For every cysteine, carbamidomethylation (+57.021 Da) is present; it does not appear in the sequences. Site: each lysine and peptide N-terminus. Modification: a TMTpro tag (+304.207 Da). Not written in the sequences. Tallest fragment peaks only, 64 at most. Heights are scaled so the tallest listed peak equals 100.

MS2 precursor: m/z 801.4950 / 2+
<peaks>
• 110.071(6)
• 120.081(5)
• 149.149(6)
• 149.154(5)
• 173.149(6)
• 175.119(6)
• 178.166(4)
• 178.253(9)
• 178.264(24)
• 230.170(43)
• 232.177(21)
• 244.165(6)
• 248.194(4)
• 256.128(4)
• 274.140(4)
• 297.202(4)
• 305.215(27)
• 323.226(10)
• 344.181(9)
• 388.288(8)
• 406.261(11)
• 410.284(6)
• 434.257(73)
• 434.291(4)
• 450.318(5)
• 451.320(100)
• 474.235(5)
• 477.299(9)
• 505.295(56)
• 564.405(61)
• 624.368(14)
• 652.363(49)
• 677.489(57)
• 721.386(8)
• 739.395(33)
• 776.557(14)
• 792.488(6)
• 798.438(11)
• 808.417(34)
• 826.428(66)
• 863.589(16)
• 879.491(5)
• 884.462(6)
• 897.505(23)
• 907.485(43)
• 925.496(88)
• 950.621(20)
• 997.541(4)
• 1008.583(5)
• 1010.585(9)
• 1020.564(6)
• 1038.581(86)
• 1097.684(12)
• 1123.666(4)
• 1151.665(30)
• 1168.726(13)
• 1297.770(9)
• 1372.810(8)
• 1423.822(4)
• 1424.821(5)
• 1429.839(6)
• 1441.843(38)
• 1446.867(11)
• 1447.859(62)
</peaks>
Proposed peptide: EAFSSVIIK - firm, 99%
Error: +4.3 ppm | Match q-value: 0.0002 | Protein's organism: Mus musculus | Precursor neutral mass: 1600.975 Da
Ion assignments:
| m/z | ion |
|---|---|
| 120.081 | imm(F) |
| 256.128 | internal SSV-18 |
| 274.140 | internal SSV |
| 305.215 | cleaved tag |
| 406.261 | a1 |
| 434.257 | b1 |
| 434.291 | y1-17 |
| 451.320 | y1 |
| 477.299 | a2 |
| 505.295 | b2 |
| 564.405 | y2 |
| 624.368 | a3 |
| 652.363 | b3 |
| 677.489 | y3 |
| 721.386 | b4-18 |
| 739.395 | b4 |
| 776.557 | y4 |
| 792.488 | precursor-18^2+ |
| 798.438 | a5 |
| 808.417 | b5-18 |
| 826.428 | b5 |
| 863.589 | y5 |
| 897.505 | a6 |
| 907.485 | b6-18 |
| 925.496 | b6 |
| 950.621 | y6 |
| 1010.585 | a7 |
| 1020.564 | b7-18 |
| 1038.581 | b7 |
| 1097.684 | y7 |
| 1123.666 | a8 |
| 1151.665 | b8 |
| 1168.726 | y8 |

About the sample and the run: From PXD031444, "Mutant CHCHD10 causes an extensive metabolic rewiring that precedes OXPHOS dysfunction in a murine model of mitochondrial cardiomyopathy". The biological source of the sample is Mus musculus. Sample details: material: heart. For digestion, trypsin was used. Acquisition details: instrument Orbitrap Fusion Lumos, fragmentation HCD.